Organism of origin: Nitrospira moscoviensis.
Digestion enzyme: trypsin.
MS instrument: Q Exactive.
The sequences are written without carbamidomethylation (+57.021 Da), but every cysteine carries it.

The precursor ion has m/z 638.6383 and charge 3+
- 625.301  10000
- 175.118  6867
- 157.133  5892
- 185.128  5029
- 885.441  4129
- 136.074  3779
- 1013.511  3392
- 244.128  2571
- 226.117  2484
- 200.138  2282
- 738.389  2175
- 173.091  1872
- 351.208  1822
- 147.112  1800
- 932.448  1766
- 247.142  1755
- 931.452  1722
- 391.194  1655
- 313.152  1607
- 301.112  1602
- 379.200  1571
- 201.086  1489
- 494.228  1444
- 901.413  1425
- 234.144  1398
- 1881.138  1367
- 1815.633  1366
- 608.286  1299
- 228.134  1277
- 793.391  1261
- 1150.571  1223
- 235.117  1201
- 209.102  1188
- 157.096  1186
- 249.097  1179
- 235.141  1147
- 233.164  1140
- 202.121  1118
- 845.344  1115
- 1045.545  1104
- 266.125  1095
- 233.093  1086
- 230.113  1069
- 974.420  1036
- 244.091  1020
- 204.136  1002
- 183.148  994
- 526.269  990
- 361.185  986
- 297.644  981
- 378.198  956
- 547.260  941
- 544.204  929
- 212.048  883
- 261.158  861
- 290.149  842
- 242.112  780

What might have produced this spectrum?
LAEEGTYHQFIPHTDR - 0.99

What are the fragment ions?
y1 = 175.118, y2 = 290.149, y3 = 391.194, y5 = 625.301, y5(2+) = 313.152, y6 = 738.389, y7 = 885.441, y8 = 1013.511, y9 = 1150.571, b2 = 185.128, b8 = 901.413, y5-NH3 = 608.286, y6-NH3(2+) = 361.185, a2 = 157.133, int AE-CO = 173.091, int AE = 201.086, int FI-CO = 233.164, int PH = 235.117, int FI = 261.158, int HQ = 266.125, imm. Y = 136.074

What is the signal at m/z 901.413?
The peak at m/z 901.413 belongs to b8, i.e. the first 8 residues (LAEEGTYH), charge 1+.

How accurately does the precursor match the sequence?
Theoretical m/z 638.6429; mass error -7.2 ppm.

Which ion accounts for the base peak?
m/z 625.301 is labelled y5, which refers to the last 5 residues (PHTDR), charge 1+.

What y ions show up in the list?
y1, y2, y3, y5, y6, y7, y8 and y9.